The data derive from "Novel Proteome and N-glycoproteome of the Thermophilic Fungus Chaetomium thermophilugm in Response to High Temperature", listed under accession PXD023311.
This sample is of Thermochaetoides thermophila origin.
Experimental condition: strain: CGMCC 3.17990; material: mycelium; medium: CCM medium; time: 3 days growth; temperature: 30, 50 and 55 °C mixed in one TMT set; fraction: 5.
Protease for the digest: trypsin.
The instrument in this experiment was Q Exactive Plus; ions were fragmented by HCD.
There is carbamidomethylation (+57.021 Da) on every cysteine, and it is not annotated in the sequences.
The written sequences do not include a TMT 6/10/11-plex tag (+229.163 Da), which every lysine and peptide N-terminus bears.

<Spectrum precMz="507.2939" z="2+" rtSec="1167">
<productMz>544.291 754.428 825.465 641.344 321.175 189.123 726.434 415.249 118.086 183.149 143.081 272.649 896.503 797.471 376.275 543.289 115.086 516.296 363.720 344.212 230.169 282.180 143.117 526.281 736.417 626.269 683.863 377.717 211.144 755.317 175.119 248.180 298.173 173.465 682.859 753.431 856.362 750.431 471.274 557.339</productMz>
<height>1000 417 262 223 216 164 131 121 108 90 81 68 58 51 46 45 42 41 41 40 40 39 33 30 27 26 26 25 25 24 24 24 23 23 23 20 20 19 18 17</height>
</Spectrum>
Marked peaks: 118.086 = y1, 189.123 = y2, 344.212 = b1, 415.249 = b2, 544.291 = b3, 641.344 = b4, 754.428 = b5, 825.465 = b6, 896.503 = b7, 526.281 = b3-H2O, 736.417 = b5-H2O, 516.296 = a3, 726.434 = a5, 797.471 = a6, 115.086 = internal AA-CO, 143.081 = internal AA, 183.149 = internal PI-CO, 211.144 = internal PI, 282.180 = internal PIA, 230.169 = cleaved tag
Interpretation: NAEPIAAV
Conf.: secure
Molecular formula: C42[13C]4H77N10[15N]O14
Mass error: -2.3 ppm
Share of listed intensity explained: 80%
Bond coverage: 7 of 7
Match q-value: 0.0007
Source protein: Major facilitator superfamily (MFS) profile domain-containing protein (CTHT_0040870, G0SA36)
Protein's organism: Chaetomium thermophilum
Order not fixed by the main ion series: none